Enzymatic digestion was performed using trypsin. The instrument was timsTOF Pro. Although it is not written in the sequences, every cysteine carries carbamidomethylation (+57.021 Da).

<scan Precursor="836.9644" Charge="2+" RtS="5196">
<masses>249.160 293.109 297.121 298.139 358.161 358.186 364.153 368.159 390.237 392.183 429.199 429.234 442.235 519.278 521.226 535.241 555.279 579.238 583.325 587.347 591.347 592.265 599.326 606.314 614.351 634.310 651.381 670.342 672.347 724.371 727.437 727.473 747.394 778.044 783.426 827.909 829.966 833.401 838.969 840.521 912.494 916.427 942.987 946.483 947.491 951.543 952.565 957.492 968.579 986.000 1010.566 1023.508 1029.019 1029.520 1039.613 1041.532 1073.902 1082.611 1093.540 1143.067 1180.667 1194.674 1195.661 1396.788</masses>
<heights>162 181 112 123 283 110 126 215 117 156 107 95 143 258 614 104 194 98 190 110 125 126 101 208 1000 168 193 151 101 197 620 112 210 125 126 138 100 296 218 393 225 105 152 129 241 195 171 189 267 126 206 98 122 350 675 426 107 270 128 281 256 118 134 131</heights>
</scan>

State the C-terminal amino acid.
That is lysine (K).

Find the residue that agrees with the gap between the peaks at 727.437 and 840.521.
The difference is 113.084, which corresponds to leucine or isoleucine (L/I), residue mass 113.084.

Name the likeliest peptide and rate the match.
YIDEIAQLLPIDAAK
How sure: 99%
Alternatives: none

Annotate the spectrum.
a2 = 249.160, internal-IDE = 358.161, b3 = 392.183, internal-DEIA = 429.199, b4 = 521.226, a5 = 606.314, y6 = 614.351, b5 = 634.310, y7 = 727.437, b7 = 833.401, y8 = 840.521, b8 = 946.483, y9 = 968.579, y10 = 1039.613
Probably mixed in: IIVESSNDVCTIVAGGVTLHEAVK (3+), giving y5 = 583.325, b9 = 957.492, y10 = 1010.566, y12 = 1180.667